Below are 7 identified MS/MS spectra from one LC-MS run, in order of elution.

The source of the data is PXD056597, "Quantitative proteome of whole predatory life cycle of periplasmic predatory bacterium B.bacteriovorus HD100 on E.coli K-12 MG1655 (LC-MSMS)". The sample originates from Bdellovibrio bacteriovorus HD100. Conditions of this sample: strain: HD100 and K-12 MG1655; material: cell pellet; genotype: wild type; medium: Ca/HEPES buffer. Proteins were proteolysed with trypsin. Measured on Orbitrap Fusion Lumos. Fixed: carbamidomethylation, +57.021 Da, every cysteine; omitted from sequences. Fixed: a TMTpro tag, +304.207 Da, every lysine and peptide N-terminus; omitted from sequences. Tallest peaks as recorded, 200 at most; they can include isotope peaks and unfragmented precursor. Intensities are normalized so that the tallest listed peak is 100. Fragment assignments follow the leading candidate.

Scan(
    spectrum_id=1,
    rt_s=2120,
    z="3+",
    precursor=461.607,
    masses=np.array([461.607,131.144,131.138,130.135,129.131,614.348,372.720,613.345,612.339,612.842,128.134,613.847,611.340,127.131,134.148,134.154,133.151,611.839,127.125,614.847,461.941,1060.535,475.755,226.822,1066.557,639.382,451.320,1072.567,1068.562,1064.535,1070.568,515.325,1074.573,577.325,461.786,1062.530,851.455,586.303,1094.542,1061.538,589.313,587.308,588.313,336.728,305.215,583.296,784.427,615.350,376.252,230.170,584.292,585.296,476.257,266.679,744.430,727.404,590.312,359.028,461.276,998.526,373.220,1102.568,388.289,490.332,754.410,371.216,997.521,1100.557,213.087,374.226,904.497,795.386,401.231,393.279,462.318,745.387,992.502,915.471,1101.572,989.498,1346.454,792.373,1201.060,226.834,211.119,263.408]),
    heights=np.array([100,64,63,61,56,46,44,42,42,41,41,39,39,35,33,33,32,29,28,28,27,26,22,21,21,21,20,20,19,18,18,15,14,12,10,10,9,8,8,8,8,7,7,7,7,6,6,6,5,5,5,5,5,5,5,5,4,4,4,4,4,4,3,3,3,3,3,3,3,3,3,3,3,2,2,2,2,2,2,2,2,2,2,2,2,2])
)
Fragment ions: y1 +K at 451.320 | y3 +GM at 639.382 | y4 +D at 754.410 | y5 +P at 851.455 | b1 +A at 376.252 | b2^2 +R at 266.679 | b4 +PD at 744.430 | b4^2 at 372.720 | b5^2 +G at 401.231 | b2-NH3 at 515.325 | b4-NH3 at 727.404 | b5-NH3 at 784.427 | b6-NH3 at 915.471 | prec^3 at 461.607 | whole tag at 305.215 | reporter ion at 127.125 | reporter ion at 127.131 | reporter ion at 128.134 | reporter ion at 129.131 | reporter ion at 130.135 | reporter ion at 131.138 | reporter ion at 131.144 | reporter ion at 133.151 | reporter ion at 134.148 | reporter ion at 134.154 | b4^2+i at 373.220 | prec^3+i at 461.941
Peptide call: ARPDGMK, confident
PTMs: only the fixed ones | Calculated monoisotopic mass: 1381.7997 Da | Share of listed intensity explained: 52% | Protein's organism: Bdellovibrio bacteriovorus

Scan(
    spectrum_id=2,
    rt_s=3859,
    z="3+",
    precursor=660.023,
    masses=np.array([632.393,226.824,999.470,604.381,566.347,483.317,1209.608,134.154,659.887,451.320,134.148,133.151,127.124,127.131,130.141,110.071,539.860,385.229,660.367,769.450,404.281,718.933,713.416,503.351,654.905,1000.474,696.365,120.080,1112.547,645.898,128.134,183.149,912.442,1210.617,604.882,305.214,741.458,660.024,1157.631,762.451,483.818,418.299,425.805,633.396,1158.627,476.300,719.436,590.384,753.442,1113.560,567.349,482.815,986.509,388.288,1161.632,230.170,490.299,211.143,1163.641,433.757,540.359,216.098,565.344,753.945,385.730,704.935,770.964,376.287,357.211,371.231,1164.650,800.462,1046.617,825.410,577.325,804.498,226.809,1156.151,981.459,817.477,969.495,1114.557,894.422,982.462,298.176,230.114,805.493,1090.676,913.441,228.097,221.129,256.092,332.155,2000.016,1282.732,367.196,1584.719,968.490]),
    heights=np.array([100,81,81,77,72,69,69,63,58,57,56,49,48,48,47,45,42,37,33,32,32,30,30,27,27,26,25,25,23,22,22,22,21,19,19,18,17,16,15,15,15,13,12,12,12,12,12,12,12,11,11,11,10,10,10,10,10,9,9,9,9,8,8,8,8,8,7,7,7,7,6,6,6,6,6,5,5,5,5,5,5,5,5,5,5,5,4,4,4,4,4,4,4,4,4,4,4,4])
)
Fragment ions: y6 at 696.365 | y7 +E at 825.410 | y8 +S at 912.442 | y9 +S at 999.470 | y10 +L at 1112.547 | y11 +P at 1209.608 | b1 +V at 404.281 | b2 +V at 503.351 | b3 +E at 632.393 | b4 +H at 769.450 | b4^2 at 385.229 | b5^2 +P at 433.757 | b6^2 +L at 490.299 | b8^2 +SS at 577.325 | y3-NH3 at 332.155 | y8-H2O at 894.422 | y9-H2O at 981.459 | a1 at 376.287 | a4 at 741.458 | prec^3 at 660.024 | int. PLS at 298.176 | imm. H at 110.071 | imm. F at 120.080 | whole tag at 305.214 | reporter ion at 127.124 | reporter ion at 127.131 | reporter ion at 128.134 | reporter ion at 130.141 | reporter ion at 133.151 | reporter ion at 134.148 | reporter ion at 134.154 | b4^2+i at 385.730 | b3+i at 633.396 | y8+i at 913.441 | y9-H2O+i at 982.462 | y9+i at 1000.474 | y10+i at 1113.560 | y10+2i at 1114.557 | y11+i at 1210.617
Peptide call: VVEHPLSSESLFSSR, confident
PTMs: only the fixed ones | Calculated monoisotopic mass: 1977.0492 Da | Share of listed intensity explained: 51% | Protein's organism: Bdellovibrio bacteriovorus

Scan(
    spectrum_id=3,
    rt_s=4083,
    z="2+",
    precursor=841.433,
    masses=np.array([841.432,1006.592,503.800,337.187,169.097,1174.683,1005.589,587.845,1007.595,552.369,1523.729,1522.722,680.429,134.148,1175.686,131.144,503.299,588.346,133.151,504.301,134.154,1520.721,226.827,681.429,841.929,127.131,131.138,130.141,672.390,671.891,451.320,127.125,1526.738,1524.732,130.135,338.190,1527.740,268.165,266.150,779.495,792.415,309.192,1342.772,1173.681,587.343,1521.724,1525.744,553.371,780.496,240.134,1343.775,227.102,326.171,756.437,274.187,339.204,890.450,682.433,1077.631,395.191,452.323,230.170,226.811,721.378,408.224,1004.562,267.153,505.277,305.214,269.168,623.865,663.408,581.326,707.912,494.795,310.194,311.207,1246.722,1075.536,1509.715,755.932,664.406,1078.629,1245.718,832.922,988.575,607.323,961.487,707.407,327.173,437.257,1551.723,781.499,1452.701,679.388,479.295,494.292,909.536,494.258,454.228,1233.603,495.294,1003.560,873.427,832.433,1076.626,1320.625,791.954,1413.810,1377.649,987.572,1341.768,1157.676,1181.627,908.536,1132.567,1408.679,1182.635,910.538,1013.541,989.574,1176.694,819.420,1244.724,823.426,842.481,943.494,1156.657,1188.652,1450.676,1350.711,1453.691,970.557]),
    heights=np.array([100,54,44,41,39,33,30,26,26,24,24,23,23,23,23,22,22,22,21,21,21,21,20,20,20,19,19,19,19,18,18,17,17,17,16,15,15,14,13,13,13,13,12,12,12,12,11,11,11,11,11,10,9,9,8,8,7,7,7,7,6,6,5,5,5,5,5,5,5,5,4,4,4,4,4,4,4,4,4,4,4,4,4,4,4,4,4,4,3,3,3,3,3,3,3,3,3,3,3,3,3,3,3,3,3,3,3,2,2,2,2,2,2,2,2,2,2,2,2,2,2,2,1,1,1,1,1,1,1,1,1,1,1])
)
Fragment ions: y2 +VR at 274.187 | y5 +GFE at 607.323 | y7 +PW at 890.450 | y8 +A at 961.487 | y11 +GTN at 1233.603 | y12 +S at 1320.625 | b5 at 721.378 | b6 +A at 792.415 | b8 +PW at 1075.536 | b9 +G at 1132.567 | b11 +FE at 1408.679 | y7-NH3 at 873.427 | prec-H2O^2 at 832.433 | prec-NH3^2 at 832.922 | prec^2 at 841.432 | whole tag at 305.214 | reporter ion at 127.125 | reporter ion at 127.131 | reporter ion at 130.135 | reporter ion at 130.141 | reporter ion at 131.138 | reporter ion at 131.144 | reporter ion at 133.151 | reporter ion at 134.148 | reporter ion at 134.154 | prec^2+i at 841.929
Peptide call: GSGTNAPWGFEVR, fairly confident
PTMs: only the fixed ones | Calculated monoisotopic mass: 1680.8545 Da | Share of listed intensity explained: 26% | Protein's organism: Bdellovibrio bacteriovorus

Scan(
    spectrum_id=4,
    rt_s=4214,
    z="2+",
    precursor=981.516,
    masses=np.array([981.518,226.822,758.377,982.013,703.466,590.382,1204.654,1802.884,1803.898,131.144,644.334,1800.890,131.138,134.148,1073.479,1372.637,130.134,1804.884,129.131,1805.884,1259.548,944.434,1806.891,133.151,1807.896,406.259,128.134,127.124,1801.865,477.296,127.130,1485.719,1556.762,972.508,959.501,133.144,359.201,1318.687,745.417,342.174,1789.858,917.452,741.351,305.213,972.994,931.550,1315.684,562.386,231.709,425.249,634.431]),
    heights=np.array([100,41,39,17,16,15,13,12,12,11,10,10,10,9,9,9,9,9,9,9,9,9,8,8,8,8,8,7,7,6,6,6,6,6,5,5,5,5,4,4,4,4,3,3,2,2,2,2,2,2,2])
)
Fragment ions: y3 +PSR at 359.201 | y6 +PST at 644.334 | y7 +N at 758.377 | y9 +AD at 944.434 | y10 +E at 1073.479 | y11 +W at 1259.548 | y12 +L at 1372.637 | y13 +L at 1485.719 | y14 +A at 1556.762 | b1 +T at 406.259 | b2 +A at 477.296 | b3 +L at 590.382 | b4 +L at 703.466 | b8 at 1204.654 | b9 +N at 1318.687 | y3-NH3 at 342.174 | y7-NH3 at 741.351 | a3 at 562.386 | prec-H2O^2 at 972.508 | prec-NH3^2 at 972.994 | whole tag at 305.213 | reporter ion at 127.124 | reporter ion at 127.130 | reporter ion at 128.134 | reporter ion at 129.131 | reporter ion at 130.134 | reporter ion at 131.138 | reporter ion at 131.144 | reporter ion at 133.144 | reporter ion at 133.151 | reporter ion at 134.148
Peptide call: TALLWEADNPSTPSR, confident
PTMs: only the fixed ones | Calculated monoisotopic mass: 1961.0179 Da | Share of listed intensity explained: 51% | Protein's organism: Bdellovibrio bacteriovorus

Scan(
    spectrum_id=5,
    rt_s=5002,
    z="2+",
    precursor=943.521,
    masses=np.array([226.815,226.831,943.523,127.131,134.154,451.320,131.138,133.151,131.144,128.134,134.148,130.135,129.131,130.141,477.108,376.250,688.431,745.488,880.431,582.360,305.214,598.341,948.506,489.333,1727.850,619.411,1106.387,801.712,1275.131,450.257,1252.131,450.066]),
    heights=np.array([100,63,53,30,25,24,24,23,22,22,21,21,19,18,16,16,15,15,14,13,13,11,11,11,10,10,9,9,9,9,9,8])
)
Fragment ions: y1 +K at 451.320 | y2 +M at 582.360 | b1 +A at 376.250 | b2 +L at 489.333 | b4 +QA at 688.431 | b6 +ME at 948.506 | prec^2 at 943.523 | whole tag at 305.214 | reporter ion at 127.131 | reporter ion at 128.134 | reporter ion at 129.131 | reporter ion at 130.135 | reporter ion at 130.141 | reporter ion at 131.138 | reporter ion at 131.144 | reporter ion at 133.151 | reporter ion at 134.148 | reporter ion at 134.154
Peptide call: ALQAMENEIMK, confident
PTMs: only the fixed ones | Calculated monoisotopic mass: 1885.0298 Da | Share of listed intensity explained: 57% | Protein's organism: Bdellovibrio bacteriovorus

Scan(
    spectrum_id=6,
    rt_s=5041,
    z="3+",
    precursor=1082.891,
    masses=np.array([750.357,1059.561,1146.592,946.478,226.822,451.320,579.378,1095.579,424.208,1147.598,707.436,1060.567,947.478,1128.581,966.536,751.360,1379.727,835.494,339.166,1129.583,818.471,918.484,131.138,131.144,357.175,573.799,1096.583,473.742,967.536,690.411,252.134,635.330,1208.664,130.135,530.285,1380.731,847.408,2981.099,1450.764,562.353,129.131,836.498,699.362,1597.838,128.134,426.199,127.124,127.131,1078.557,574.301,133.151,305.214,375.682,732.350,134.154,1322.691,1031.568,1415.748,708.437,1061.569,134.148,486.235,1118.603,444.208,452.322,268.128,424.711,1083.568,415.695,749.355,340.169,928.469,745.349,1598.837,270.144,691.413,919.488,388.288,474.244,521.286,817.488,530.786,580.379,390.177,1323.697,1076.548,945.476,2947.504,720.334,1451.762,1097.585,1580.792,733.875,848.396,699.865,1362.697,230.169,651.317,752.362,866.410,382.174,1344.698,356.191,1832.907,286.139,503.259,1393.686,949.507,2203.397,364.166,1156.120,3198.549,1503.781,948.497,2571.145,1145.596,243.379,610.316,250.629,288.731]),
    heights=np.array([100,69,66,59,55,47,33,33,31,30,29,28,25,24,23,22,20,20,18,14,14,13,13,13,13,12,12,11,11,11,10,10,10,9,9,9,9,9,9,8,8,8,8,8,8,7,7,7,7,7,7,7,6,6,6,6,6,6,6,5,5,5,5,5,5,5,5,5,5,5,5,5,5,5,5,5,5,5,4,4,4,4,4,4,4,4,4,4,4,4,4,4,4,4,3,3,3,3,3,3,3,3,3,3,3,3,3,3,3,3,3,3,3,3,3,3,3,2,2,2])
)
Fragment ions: y1 +K at 451.320 | y2 +Q at 579.378 | y3 +Q at 707.436 | y4 +Q at 835.494 | y5 +M at 966.536 | y6 +E at 1095.579 | y7 +I at 1208.664 | y8 +N at 1322.691 | y9 +G at 1379.727 | y10 +A at 1450.764 | y11 +F at 1597.838 | b2 +SE at 521.286 | b3 +N at 635.330 | b4 +D at 750.357 | b5 +P at 847.408 | b6 +V at 946.478 | b7 +L at 1059.561 | b8 +S at 1146.592 | b10 +PT at 1344.698 | y2-NH3 at 562.353 | y3-NH3 at 690.411 | y4-H2O at 817.488 | y4-NH3 at 818.471 | y5-NH3 at 949.507 | y6-NH3 at 1078.557 | y9-NH3 at 1362.697 | y11-NH3 at 1580.792 | b4-H2O at 732.350 | b6-H2O at 928.469 | b8-H2O at 1128.581 | a6 at 918.484 | a7 at 1031.568 | a8 at 1118.603 | int. PTA-H2O at 252.134 | int. SPT-H2O at 268.128 | int. PTA at 270.144 | int. SPT at 286.139 | int. NIE-H2O at 339.166 | int. AGNI at 356.191 | int. NIE at 357.175 | int. SFF-H2O at 364.166 | int. SFF at 382.174 | int. FAGN at 390.177 | int. NDPV at 426.199 | int. PTASFF at 651.317 | whole tag at 305.214 | reporter ion at 127.124 | reporter ion at 127.131 | reporter ion at 128.134 | reporter ion at 129.131 | reporter ion at 130.135 | reporter ion at 131.138 | reporter ion at 131.144 | reporter ion at 133.151 | reporter ion at 134.148 | reporter ion at 134.154 | int. NIE-H2O+i at 340.169 | y1+i at 452.322 | y2+i at 580.379 | y3-NH3+i at 691.413 | y3+i at 708.437 | b4+i at 751.360 | b4+2i at 752.362 | y4+i at 836.498 | a6+i at 919.488 | b6+i at 947.478 | y5+i at 967.536 | b7+i at 1060.567 | b7+2i at 1061.569 | y6+i at 1096.583 | y6+2i at 1097.585 | b8-H2O+i at 1129.583 | b8+i at 1147.598 | y8+i at 1323.697 | y9+i at 1380.731 | y10+i at 1451.762 | y11+i at 1598.837
Peptide call: SENDPVLSPTASFFAGNIEMQQQK, confident
PTMs: only the fixed ones | Calculated monoisotopic mass: 3245.6524 Da | Share of listed intensity explained: 79% | Protein's organism: Bdellovibrio bacteriovorus

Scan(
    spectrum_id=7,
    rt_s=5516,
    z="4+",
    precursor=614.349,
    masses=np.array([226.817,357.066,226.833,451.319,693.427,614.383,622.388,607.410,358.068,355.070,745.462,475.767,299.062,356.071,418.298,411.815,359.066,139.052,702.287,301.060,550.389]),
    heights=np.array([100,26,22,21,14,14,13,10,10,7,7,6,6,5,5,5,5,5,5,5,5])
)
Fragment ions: y1 +K at 451.319 | y2 +V at 550.389 | y3 +G at 607.410 | b1 +I at 418.298 | b3 +FG at 622.388 | b4 +A at 693.427
Peptide call: IFGAQEVQDIEAELGVK, fairly confident
PTMs: only the fixed ones | Calculated monoisotopic mass: 2453.3663 Da | Share of listed intensity explained: 23% | Protein's organism: Bdellovibrio bacteriovorus